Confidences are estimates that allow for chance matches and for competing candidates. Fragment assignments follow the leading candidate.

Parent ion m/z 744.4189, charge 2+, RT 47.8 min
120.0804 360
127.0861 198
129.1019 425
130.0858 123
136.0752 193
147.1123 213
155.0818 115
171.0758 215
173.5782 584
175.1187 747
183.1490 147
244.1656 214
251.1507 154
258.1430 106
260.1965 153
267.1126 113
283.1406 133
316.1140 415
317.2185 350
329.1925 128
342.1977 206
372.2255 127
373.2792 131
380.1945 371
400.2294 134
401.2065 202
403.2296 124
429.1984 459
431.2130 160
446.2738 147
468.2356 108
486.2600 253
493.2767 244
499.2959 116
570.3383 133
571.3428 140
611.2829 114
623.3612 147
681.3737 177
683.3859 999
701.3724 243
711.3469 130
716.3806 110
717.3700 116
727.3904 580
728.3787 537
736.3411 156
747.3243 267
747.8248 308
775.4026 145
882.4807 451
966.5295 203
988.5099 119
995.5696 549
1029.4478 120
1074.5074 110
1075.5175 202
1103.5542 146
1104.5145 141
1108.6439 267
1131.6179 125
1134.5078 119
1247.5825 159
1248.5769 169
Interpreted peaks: y1 = 175.1187, y7 = 882.4807, y8 = 995.5696, y9 = 1108.6439, y10^2 = 623.3612, b3 = 380.1945, b4 = 493.2767
ID: LEHLITELVHQR
Confidence: probable, 90%
Elemental formula: C66H110N20O19; Explained intensity: 18%; Bond coverage: 5 of 11; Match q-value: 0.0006; From protein: Cytoplasmic dynein 1 heavy chain 1 (Dync1h1, Q9JHU4); Residues: 1806-1817; Species: Mus musculus

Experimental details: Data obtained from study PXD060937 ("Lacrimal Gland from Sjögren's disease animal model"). The sample analysed here came from Mus musculus. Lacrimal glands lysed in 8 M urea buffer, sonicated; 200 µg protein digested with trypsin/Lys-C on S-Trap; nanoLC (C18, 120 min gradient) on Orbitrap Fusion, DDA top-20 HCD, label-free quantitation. Experimental condition: material: lacrimal gland; strain: BALB/c; health: healthy control; time: 38 weeks of age; extract: urea lysate, S-Trap tryptic digest. Protein cleavage by trypsin. Spectra from Orbitrap Fusion ETD, fragmentation method HCD.